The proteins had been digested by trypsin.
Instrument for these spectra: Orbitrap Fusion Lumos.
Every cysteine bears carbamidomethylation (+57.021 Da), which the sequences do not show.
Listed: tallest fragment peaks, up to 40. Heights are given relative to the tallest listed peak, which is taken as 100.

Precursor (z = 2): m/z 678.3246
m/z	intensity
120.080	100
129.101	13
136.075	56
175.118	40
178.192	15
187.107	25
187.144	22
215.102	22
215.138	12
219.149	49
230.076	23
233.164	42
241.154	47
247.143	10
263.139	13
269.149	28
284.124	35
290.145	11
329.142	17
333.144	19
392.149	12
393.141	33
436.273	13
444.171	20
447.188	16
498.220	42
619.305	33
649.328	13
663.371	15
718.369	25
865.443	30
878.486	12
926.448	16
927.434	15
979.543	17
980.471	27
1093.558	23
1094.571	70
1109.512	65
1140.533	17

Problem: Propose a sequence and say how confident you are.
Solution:
  VFEDFVSDELR | almost certain, 99%

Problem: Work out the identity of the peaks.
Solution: [(120.080, "immonium F"), (175.118, "y1+"), (219.149, "a2+"), (247.143, "b2+"), (619.305, "y5+"), (718.369, "y6+"), (865.443, "y7+"), (980.471, "y8+"), (1109.512, "y9+")]

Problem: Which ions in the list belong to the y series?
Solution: y1, y5, y6, y7, y8 and y9.